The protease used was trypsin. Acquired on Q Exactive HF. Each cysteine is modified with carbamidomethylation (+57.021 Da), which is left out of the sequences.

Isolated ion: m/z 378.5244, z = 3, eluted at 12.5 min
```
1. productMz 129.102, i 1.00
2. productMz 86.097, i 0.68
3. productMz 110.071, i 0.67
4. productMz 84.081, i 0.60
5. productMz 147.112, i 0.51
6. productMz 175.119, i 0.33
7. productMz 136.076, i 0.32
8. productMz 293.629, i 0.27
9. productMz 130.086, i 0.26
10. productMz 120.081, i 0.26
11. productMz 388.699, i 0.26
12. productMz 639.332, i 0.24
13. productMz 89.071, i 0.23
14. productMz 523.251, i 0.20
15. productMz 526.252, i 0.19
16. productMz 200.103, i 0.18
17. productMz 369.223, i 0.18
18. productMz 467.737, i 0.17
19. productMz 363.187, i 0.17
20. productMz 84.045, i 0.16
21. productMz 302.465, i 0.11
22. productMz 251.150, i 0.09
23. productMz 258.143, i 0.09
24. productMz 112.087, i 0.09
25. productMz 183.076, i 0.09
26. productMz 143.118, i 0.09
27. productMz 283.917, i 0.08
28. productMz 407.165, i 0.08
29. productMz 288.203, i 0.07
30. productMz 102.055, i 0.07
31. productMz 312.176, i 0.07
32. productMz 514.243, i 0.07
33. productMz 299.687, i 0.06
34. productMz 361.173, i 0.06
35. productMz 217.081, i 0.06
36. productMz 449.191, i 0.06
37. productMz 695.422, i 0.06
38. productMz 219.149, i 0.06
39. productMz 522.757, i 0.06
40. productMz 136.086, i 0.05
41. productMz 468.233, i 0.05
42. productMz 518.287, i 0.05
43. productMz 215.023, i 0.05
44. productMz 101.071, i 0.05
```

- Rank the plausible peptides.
  AQTGHLYSEK
P(correct): 99%

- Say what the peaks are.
  147.112 [y1 +K]; 363.187 [y3 +SE]; 526.252 [y4 +Y]; 639.332 [y5 +L]; 388.699 [y6(2+) +H]; 467.737 [y8(2+) +TG]; 200.103 [b2 +AQ]; 129.102 [y1-H2O]; 130.086 [y1-NH3]; 258.143 [y2-H2O]; 522.757 [y9-H2O(2+)]; 523.251 [y9-NH3(2+)]; 183.076 [b2-NH3]; 217.081 [internal-SE]; 251.150 [internal-HL]; 84.045 [Imm-E-H2O]; 84.081 [Imm-K-NH3]; 86.097 [Imm-L/I]; 101.071 [Imm-Q]; 102.055 [Imm-E]; 110.071 [Imm-H]; 136.076 [Imm-Y]

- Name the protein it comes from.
  Lethal giant larvae homologue 2 domain-containing protein (A0A7M7H4I0), residues 422 to 431; number of other genes with the same peptide: 5.

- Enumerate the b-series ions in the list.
  b2.

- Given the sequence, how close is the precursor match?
  A theoretical m/z of 378.5244 puts the error at +0.1 ppm.